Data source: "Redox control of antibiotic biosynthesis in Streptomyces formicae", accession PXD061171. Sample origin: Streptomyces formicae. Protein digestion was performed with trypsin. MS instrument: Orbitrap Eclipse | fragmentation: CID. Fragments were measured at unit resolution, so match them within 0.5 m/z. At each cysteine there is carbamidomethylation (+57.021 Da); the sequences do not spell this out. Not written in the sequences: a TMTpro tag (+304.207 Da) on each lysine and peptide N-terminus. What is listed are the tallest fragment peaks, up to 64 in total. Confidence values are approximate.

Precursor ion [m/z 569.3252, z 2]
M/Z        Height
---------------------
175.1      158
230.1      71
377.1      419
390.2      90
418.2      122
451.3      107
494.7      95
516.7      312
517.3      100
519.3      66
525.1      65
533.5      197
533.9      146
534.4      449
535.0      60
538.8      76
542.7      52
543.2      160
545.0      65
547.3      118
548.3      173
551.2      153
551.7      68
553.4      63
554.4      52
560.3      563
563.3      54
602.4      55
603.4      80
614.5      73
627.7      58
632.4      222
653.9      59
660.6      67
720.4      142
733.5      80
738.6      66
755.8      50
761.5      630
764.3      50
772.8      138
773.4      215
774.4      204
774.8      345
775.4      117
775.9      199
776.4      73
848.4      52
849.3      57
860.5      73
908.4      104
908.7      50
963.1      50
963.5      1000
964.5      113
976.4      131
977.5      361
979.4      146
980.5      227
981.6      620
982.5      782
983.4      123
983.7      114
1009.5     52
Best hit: LTIESDR
Chance of being right: 0.99
Next best: nothing close
Mods: only the fixed ones | Elemental formula: C42[13C]7H85N11[15N]2O17 | Theoretical neutral mass: 1136.6362 Da | Precursor mass error: -0.3 ppm | Backbone bonds with an ion: 6 of 6 | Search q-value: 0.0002 | Species: Streptomyces formicae | Residues the ladder does not order: none
Fragment ions: 175.1 -> y1, 377.1 -> y3, 720.4 -> y6, 418.2 -> b1, 519.3 -> b2, 632.4 -> b3, 761.5 -> b4, 848.4 -> b5, 963.5 -> b6, 602.4 -> y5-NH3, 614.5 -> b3-H2O, 390.2 -> a1, 733.5 -> a4, 560.3 -> prec-H2O++, 964.5 -> b6 isotope